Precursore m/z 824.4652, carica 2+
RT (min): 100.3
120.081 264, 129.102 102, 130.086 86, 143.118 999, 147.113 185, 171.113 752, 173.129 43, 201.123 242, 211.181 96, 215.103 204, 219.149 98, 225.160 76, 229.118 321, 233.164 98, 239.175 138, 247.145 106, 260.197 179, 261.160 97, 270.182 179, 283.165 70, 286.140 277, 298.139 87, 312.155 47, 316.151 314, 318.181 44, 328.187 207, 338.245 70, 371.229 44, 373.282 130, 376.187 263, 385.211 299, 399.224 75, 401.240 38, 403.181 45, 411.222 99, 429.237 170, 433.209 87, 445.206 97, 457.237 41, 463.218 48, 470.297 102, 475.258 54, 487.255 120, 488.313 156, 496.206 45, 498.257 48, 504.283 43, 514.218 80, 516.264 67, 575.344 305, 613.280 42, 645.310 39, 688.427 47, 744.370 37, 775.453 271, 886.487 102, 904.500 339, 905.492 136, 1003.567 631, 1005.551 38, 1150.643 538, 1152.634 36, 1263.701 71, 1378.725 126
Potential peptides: {"GIVDLFVESISDLLK": 0.99}
Mods: none
Formula: C76H126N16O24
Monoisotopic mass: 1646.9131 Da
Explained intensity: 78%
Order not shown by the fragments: G1-I2
Identified fragments: 147.113 -> y1+; 260.197 -> y2+; 373.282 -> y3+; 488.313 -> y4+; 575.344 -> y5+; 688.427 -> y6+; 775.453 -> y7+; 904.500 -> y8+; 1003.567 -> y9+; 1150.643 -> y10+; 171.113 -> b2+; 270.182 -> b3+; 385.211 -> b4+; 129.102 -> y1-H2O+; 130.086 -> y1-NH3+; 470.297 -> y4-H2O+; 886.487 -> y8-H2O+; 143.118 -> a2+; 173.129 -> int SI-CO; 201.123 -> int SI; 215.103 -> int VD; 219.149 -> int FV-CO; 229.118 -> int DL; 233.164 -> int LF-CO; 247.145 -> int FV; 261.160 -> int LF; 298.139 -> int VES-H2O; 316.151 -> int VES; 328.187 -> int IVD; 376.187 -> int DLF; 403.181 -> int SISD; 429.237 -> int VESI; 463.218 -> int FVES; 475.258 -> int VDLF; 120.081 -> imm(F)

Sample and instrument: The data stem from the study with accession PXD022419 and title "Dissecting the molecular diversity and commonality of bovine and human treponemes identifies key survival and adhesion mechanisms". The proteins had been digested by trypsin. Spectra were acquired on Q Exactive.